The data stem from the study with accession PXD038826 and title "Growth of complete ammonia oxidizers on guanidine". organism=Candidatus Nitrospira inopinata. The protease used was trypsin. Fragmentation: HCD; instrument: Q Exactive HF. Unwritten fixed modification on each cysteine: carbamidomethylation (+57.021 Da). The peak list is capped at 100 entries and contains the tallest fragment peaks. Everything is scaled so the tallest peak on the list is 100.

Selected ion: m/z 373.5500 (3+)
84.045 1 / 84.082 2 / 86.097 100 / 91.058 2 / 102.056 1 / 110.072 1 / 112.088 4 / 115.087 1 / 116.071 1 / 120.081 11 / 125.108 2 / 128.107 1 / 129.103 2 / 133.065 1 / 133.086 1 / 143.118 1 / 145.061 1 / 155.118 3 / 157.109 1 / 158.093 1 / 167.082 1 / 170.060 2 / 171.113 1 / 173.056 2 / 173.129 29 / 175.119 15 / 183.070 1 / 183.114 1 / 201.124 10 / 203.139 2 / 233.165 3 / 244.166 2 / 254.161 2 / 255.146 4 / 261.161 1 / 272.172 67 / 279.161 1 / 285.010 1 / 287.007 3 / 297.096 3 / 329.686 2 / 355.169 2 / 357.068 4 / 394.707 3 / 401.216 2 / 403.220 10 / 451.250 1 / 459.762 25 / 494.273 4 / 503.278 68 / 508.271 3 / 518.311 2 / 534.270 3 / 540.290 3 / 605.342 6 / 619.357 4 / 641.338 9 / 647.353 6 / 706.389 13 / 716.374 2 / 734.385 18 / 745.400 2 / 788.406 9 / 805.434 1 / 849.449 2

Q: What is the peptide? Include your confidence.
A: LSLFTREPR
Certainty: confident, 99%

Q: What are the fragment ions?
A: y1 175.119 | y2 272.172 | y3 401.216 | y4^2+ 279.161 | y5^2+ 329.686 | y6 805.434 | y6^2+ 403.220 | y7^2+ 459.762 | y8^2+ 503.278 | b2 201.124 | y1-H2O 157.109 | y1-NH3 158.093 | y2-H2O 254.161 | y2-NH3 255.146 | y4-NH3 540.290 | y5-NH3 641.338 | y6-NH3 788.406 | y6-NH3^2+ 394.707 | y7-NH3^2+ 451.250 | y8-H2O^2+ 494.273 | b2-H2O 183.114 | a2 173.129 | int. LF-CO 233.165 | int. LF 261.161 | int. LFTR 518.311 | int. FTRE 534.270 | imm. E-H2O 84.045 | imm. L/I 86.097 | imm. E 102.056 | imm. R-NH3 112.088 | imm. F 120.081

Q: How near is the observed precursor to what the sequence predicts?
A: With a calculated m/z of 373.5487, the error comes to +3.4 ppm.

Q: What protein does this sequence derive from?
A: Multicopper oxidase (NITINOP_1014, A0A0S4KPR2), residues 1720 to 1728.

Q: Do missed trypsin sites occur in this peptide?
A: 1 in total, after R6.